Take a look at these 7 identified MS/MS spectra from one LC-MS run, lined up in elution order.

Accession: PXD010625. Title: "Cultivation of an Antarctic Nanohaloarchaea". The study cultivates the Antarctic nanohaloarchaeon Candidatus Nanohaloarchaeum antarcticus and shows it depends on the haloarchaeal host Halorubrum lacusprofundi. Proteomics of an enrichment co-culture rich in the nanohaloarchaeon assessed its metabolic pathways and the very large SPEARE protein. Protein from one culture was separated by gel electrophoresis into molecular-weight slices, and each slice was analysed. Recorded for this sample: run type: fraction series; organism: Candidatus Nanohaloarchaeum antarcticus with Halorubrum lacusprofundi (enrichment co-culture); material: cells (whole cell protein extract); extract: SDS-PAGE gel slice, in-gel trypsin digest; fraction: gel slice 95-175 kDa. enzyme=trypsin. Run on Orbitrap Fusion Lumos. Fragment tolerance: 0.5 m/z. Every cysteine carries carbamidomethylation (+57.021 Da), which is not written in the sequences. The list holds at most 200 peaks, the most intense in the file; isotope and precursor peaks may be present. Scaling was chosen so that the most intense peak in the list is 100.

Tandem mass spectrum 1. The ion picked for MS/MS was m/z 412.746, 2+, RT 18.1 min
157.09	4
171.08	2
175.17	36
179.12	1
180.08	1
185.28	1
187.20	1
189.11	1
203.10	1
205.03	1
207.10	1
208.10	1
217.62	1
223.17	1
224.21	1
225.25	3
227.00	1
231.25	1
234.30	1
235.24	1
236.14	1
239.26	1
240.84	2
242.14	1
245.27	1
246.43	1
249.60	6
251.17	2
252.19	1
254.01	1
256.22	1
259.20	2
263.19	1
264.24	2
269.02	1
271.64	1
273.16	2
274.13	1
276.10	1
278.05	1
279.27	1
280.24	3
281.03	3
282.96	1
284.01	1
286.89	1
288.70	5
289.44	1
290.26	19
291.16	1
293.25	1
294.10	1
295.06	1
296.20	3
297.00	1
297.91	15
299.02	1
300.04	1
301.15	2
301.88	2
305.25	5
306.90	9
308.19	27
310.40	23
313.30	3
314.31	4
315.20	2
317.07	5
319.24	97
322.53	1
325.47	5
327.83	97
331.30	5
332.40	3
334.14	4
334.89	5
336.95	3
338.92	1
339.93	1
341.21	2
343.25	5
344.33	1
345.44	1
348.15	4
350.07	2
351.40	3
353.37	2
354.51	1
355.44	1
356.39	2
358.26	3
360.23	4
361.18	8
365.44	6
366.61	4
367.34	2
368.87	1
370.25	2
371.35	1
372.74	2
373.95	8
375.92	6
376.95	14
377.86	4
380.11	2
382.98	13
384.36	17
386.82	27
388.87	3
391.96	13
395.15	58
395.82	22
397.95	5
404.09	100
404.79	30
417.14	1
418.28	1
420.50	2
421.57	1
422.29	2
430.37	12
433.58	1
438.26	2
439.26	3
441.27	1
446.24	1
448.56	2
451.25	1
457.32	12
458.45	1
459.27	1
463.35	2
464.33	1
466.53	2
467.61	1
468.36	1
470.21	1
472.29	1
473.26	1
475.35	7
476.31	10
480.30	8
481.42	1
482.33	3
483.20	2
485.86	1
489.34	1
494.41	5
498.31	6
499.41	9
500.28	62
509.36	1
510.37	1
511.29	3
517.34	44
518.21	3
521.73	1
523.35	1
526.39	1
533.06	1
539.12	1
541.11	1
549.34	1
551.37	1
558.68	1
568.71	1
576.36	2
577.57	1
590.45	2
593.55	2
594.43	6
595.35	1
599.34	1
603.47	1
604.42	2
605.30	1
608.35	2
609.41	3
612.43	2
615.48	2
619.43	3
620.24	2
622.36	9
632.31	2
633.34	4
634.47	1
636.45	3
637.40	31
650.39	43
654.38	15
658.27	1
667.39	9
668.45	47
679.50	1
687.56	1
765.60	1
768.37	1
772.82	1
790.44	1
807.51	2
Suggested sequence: GLHSVRR
Assignment confidence: 0.99
Molecular formula: C34H61N15O9
Assignments: 157.09 is y(1)-H2O | 171.08 is b(2) | 175.17 is y(1) | 280.24 is a(3) | 290.26 is b(3)-H2O | 308.19 is b(3) | 327.83 is y(5)(2+) | 331.30 is y(2) | 384.36 is y(6)(2+) | 395.15 is b(4) | 404.09 is precursor-H2O(2+) | 430.37 is y(3) | 476.31 is b(5)-H2O | 499.41 is y(4)-H2O | 517.34 is y(4) | 518.21 is y(4) 13C | 622.36 is a(6) | 632.31 is b(6)-H2O | 633.34 is b(6)-NH3 | 634.47 is b(6)-NH3 13C | 636.45 is y(5)-H2O | 637.40 is y(5)-NH3 | 650.39 is b(6) | 654.38 is y(5)

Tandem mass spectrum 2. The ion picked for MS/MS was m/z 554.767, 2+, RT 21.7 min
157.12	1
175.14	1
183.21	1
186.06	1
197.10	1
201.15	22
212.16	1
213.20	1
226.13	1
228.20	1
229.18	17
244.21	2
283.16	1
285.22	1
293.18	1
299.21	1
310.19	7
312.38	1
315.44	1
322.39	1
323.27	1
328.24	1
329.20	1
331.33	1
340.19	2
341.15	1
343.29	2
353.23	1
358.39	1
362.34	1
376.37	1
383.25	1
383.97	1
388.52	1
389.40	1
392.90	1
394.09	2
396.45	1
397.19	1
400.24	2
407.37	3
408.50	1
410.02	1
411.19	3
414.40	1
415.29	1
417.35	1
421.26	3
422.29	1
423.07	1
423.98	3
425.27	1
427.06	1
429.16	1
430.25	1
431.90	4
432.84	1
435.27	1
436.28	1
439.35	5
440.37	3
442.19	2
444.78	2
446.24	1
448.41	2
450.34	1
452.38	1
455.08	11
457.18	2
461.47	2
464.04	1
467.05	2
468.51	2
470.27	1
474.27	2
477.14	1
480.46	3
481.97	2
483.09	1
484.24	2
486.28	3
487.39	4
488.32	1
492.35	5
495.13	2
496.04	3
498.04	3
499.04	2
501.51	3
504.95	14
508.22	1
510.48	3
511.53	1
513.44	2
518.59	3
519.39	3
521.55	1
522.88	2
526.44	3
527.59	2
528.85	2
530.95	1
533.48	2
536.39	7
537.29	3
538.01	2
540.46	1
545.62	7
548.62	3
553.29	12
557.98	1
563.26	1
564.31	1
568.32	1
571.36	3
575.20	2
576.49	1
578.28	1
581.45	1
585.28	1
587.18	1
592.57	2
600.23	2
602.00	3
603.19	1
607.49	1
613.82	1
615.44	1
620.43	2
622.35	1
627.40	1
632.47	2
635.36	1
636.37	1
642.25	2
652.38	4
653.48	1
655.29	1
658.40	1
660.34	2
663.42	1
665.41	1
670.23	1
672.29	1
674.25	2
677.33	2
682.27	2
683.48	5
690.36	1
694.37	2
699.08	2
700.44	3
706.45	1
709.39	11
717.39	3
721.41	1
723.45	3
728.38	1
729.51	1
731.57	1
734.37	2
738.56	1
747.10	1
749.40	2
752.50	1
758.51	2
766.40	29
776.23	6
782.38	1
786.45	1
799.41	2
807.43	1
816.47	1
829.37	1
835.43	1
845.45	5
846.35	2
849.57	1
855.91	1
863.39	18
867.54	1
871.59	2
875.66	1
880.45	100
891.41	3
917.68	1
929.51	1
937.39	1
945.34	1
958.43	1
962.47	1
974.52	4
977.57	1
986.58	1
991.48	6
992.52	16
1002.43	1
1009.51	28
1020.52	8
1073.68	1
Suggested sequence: VENGGVNEYK
Assignment confidence: 0.99
Molecular formula: C47H73N13O18
Assignments: 201.15 is a(2) | 229.18 is b(2) | 310.19 is y(2) | 343.29 is b(3) | 421.26 is y(3)-H2O | 457.18 is b(5) | 709.39 is y(6) | 749.40 is y(7)-NH3 | 766.40 is y(7) | 799.41 is b(8) | 863.39 is y(8)-NH3 | 880.45 is y(8) | 991.48 is y(9)-H2O | 992.52 is y(9)-NH3 | 1009.51 is y(9)

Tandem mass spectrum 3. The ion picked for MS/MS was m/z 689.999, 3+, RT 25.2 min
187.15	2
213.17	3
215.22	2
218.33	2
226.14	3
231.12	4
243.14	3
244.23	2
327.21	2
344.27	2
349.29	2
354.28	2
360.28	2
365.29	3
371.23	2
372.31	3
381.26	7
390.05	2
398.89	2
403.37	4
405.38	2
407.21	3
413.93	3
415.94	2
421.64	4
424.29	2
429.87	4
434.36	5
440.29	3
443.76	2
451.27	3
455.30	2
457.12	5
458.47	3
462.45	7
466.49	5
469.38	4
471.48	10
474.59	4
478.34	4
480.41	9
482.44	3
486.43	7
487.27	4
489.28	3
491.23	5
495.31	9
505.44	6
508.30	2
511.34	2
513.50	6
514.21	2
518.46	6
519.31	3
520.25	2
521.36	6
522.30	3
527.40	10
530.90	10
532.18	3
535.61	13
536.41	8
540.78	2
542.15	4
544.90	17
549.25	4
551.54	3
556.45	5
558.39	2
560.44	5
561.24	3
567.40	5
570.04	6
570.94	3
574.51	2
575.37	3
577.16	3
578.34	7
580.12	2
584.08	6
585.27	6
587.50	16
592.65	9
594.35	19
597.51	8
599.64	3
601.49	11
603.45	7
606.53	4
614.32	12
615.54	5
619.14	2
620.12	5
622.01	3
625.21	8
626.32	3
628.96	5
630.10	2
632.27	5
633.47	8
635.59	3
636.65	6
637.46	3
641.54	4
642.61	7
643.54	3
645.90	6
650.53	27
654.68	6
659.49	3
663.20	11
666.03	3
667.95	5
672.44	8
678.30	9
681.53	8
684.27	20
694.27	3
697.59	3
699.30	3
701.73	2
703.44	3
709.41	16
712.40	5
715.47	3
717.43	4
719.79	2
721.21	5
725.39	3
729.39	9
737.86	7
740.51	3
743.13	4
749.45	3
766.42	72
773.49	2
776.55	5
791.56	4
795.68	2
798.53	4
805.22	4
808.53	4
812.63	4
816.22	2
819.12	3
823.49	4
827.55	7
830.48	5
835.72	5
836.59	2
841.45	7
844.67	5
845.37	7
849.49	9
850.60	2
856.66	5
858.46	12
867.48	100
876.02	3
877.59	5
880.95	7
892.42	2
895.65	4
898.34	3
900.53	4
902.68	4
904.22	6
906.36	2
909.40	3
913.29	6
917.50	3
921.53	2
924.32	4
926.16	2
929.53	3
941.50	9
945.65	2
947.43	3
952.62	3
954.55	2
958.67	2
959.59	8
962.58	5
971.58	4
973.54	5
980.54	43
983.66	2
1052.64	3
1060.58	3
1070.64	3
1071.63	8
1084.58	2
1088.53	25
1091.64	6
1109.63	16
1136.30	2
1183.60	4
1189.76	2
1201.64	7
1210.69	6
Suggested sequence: DKKNQDETELTGDVNYAK
Assignment confidence: 0.99
Molecular formula: C86H138N24O35
Assignments: 372.31 is b(3) | 381.26 is y(3) | 480.41 is b(8)(2+) | 495.31 is y(4) | 544.90 is b(9)(2+) | 594.35 is y(5) | 601.49 is b(10)(2+) | 614.32 is b(5) | 684.27 is precursor-H2O(3+) | 709.41 is y(6) | 729.39 is b(6) | 766.42 is y(7) | 858.46 is b(7) | 867.48 is y(8) | 941.50 is b(8)-H2O | 980.54 is y(9) | 1088.53 is b(9) | 1109.63 is y(10) | 1201.64 is b(10) | 1210.69 is y(11)

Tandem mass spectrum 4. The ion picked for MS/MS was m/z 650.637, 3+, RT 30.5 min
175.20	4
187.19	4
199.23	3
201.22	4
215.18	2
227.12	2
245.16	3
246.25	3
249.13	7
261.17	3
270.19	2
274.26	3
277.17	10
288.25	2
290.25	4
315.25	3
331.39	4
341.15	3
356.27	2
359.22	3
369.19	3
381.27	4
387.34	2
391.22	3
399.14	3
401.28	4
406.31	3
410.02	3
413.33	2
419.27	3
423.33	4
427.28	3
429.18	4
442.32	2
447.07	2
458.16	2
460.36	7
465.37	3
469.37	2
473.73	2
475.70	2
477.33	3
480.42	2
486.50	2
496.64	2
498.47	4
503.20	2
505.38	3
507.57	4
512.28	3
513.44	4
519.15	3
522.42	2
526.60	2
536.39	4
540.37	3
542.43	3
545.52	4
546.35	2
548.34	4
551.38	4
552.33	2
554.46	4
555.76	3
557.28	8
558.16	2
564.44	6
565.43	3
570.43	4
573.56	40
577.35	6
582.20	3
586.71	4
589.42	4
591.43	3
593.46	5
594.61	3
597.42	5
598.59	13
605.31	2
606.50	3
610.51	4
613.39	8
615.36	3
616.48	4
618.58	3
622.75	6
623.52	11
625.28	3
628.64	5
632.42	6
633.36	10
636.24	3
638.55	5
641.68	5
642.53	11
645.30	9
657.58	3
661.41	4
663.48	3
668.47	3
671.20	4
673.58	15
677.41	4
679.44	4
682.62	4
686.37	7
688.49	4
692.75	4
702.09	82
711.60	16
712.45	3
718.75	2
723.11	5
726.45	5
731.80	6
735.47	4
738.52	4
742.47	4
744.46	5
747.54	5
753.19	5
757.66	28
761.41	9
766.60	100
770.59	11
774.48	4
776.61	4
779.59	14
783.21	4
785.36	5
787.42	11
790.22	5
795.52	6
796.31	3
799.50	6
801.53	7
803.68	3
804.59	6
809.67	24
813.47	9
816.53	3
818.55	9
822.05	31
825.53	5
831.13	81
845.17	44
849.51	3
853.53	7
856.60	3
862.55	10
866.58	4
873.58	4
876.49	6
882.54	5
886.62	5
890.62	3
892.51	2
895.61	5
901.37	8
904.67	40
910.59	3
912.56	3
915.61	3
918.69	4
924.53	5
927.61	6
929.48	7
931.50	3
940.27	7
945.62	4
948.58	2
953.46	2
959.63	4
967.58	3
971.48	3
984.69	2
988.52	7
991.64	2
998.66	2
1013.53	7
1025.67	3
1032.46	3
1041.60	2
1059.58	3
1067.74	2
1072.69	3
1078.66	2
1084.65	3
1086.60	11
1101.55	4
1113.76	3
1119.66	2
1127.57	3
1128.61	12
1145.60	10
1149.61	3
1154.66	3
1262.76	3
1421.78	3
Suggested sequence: AAFEEGTVPWTEGDERR
Assignment confidence: 0.99
Molecular formula: C84H124N24O30
Assignments: 175.20 is y(1) | 290.25 is b(3) | 419.27 is b(4) | 460.36 is y(3) | 548.34 is b(5) | 557.28 is y(4)-H2O | 558.16 is y(4)-H2O 13C | 573.56 is y(9)(2+) | 605.31 is b(6) | 632.42 is y(5) | 673.58 is y(11)(2+) | 702.09 is y(12)(2+) | 757.66 is y(13)-H2O(2+) | 761.41 is y(6) | 766.60 is y(13)(2+) | 787.42 is b(8)-H2O | 822.05 is y(14)-H2O(2+) | 831.13 is y(14)(2+) | 862.55 is y(7) | 904.67 is y(15)(2+) | 1128.61 is y(9)-NH3 | 1145.60 is y(9)

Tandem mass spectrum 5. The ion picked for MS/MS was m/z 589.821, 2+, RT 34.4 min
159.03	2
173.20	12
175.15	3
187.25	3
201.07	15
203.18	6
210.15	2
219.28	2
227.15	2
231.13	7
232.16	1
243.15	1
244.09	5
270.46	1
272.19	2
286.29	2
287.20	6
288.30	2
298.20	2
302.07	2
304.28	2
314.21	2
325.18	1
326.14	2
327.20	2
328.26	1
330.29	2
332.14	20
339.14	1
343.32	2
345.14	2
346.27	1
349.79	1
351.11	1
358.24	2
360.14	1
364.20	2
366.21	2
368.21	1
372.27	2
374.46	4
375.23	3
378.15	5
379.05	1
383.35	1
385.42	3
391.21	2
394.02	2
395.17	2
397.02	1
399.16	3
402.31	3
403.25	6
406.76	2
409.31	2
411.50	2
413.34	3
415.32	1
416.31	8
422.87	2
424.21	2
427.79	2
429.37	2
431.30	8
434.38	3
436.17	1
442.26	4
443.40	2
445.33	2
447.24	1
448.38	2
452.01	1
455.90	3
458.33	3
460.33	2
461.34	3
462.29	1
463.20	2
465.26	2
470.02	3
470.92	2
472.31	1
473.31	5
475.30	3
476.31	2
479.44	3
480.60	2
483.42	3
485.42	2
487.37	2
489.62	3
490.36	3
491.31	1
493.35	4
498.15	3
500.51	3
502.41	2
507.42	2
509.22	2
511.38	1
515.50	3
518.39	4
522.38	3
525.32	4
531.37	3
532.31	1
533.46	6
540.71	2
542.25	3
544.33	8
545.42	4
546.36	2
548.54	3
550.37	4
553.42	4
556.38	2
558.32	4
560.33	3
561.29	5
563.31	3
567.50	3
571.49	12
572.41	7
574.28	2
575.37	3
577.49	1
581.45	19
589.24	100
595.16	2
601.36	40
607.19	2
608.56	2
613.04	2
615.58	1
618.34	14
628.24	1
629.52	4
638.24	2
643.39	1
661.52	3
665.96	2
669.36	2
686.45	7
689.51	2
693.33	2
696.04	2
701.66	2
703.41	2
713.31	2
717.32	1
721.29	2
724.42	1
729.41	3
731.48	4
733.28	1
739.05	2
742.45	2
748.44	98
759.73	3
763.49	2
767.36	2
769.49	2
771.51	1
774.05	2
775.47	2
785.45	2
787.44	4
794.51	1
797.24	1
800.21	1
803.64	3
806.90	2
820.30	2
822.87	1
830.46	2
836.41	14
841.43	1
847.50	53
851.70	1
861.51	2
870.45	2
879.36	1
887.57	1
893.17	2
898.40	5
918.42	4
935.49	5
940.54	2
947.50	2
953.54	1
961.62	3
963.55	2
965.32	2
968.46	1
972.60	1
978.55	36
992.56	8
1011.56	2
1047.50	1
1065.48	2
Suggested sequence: SLMVFGQGAIR
Assignment confidence: 0.99
Molecular formula: C52H87N15O14S
Assignments: 173.20 is a(2) | 175.15 is y(1) | 201.07 is b(2) | 332.14 is b(3) | 403.25 is a(4) | 416.31 is y(4) | 431.30 is b(4) | 544.33 is y(5) | 545.42 is y(5) 13C | 560.33 is b(5)-H2O | 601.36 is y(6) | 618.34 is b(6)-NH3 | 748.44 is y(7) | 830.46 is y(8)-NH3 | 847.50 is y(8) | 978.55 is y(9)

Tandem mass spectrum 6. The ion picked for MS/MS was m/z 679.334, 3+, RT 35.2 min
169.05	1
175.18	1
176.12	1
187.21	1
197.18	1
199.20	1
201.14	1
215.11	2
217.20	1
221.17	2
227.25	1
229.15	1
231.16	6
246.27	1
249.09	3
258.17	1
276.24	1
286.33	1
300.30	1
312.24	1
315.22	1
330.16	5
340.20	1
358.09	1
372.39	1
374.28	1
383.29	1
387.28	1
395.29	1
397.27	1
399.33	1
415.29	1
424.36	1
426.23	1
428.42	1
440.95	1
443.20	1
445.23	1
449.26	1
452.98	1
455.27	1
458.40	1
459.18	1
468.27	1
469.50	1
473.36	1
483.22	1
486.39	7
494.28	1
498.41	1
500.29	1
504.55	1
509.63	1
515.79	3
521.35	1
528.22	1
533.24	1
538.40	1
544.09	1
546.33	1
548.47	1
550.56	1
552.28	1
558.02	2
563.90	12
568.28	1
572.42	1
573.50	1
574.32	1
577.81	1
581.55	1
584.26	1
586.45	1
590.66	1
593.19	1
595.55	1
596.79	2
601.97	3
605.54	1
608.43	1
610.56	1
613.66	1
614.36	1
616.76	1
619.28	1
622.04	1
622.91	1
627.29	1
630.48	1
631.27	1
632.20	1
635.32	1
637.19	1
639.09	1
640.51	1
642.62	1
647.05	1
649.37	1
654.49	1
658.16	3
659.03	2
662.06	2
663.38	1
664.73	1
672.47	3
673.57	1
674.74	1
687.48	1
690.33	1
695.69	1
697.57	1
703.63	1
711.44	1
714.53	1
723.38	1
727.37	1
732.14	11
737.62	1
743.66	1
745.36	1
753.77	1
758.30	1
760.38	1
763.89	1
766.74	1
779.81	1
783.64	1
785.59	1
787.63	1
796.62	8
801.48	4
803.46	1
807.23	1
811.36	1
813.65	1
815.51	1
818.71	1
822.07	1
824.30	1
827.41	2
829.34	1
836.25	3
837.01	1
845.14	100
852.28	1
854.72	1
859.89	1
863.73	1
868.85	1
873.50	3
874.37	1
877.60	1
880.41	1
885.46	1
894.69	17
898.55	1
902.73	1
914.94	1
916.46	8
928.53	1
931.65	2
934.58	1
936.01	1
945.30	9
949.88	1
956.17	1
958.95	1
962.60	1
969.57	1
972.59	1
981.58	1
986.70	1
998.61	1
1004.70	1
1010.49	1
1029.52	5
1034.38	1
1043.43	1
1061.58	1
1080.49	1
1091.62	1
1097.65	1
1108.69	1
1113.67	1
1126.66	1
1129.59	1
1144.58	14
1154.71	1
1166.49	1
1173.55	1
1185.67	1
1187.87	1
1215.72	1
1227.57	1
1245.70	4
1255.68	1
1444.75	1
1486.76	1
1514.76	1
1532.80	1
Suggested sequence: FTVPEFLGDRYYSNTAR
Assignment confidence: 0.99
Molecular formula: C93H134N24O28
Assignments: 221.17 is a(2) | 249.09 is b(2) | 515.79 is y(8)(2+) | 563.90 is y(14)(3+) | 601.97 is y(10)(2+) | 658.16 is y(11)(2+) | 732.14 is y(12)(2+) | 796.62 is y(13)(2+) | 845.14 is y(14)(2+) | 873.50 is b(8)-H2O | 874.37 is b(8)-H2O 13C | 894.69 is y(15)(2+) | 945.30 is y(16)(2+) | 1144.58 is b(10)-H2O

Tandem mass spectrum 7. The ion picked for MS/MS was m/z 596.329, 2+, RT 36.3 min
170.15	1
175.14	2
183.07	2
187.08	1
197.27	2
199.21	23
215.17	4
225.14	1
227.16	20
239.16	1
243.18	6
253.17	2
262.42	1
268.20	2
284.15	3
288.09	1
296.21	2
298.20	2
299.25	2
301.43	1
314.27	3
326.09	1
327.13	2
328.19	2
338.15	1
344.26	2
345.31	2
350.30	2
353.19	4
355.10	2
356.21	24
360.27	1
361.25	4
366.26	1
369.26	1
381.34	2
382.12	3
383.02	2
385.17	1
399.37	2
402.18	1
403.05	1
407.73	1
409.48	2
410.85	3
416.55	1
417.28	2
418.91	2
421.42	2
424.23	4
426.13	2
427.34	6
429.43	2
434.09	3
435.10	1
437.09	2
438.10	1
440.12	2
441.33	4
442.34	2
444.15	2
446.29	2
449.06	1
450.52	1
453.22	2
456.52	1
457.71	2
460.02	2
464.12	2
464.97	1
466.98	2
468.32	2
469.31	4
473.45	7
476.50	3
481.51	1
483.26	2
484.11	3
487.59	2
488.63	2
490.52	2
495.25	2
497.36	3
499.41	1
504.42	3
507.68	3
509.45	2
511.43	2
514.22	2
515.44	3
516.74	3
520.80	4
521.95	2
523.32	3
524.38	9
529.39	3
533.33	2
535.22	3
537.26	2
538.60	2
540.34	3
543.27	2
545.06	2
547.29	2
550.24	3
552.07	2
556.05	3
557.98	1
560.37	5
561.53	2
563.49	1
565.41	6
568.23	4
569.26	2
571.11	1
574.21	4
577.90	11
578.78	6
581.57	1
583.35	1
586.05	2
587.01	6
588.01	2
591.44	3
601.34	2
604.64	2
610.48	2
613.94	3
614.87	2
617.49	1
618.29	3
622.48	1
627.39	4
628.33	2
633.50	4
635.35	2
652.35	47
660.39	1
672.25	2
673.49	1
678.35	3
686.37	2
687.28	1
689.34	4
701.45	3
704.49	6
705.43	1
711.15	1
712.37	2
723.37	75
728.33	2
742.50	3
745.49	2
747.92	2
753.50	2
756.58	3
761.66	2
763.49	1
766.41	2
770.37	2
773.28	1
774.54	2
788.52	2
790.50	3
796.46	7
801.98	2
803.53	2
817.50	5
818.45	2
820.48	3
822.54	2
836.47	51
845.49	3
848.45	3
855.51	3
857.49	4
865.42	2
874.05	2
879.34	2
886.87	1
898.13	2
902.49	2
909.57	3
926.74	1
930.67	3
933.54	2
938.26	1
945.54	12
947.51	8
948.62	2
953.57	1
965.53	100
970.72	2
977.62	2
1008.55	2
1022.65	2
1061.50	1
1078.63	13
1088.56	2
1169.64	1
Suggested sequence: LLEIAGAYWR
Assignment confidence: 0.99
Molecular formula: C57H86N14O14
Assignments: 175.14 is y(1) | 199.21 is a(2) | 227.16 is b(2) | 328.19 is a(3) | 356.21 is b(3) | 361.25 is y(2) | 441.33 is a(4) | 469.31 is b(4) | 524.38 is y(3) | 540.34 is b(5) | 635.35 is y(5)-NH3 | 652.35 is y(5) | 723.37 is y(6) | 836.47 is y(7) | 947.51 is y(8)-H2O | 948.62 is y(8)-H2O 13C | 965.53 is y(8) | 1078.63 is y(9)